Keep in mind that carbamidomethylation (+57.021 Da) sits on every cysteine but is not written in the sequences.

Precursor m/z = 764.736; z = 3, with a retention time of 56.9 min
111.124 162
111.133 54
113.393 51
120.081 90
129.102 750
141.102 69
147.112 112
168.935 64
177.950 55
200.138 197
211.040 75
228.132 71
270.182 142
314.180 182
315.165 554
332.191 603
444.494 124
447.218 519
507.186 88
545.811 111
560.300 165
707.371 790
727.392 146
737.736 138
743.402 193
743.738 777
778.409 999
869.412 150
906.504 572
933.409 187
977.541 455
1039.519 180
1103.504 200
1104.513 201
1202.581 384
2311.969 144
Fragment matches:
ion	m/z
y1	147.11
y3	332.19
y4	447.22
y5	560.30
y6	707.37
y7	778.41
y8	906.50
y9	977.54
y10++	545.81
b8	933.41
b10	1103.50
b11	1202.58
y1-H2O	129.10
y3-H2O	314.18
y3-NH3	315.17
b8-CH4SO	869.41
b10-CH4SO	1039.52
precursor-CH4SO+++	743.40
int AK	200.14
int IGV	270.18
immonium F	120.08
b10 isotope	1104.51
Proposed peptides:
  DNM[Oxidation]LRGTEIGVLAKAFIDQGK: 0.99
Elemental formula: C99H166N28O32S | Calculated mass: 2291.1944 Da | Share of listed intensity explained: 79% | Cleavages seen: 11 of 20 | Species: Homo sapiens | Measured neutral mass: 2291.186 Da

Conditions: The sample was obtained from Homo sapiens. The sample was digested using trypsin. Method used for fragmentation: HCD.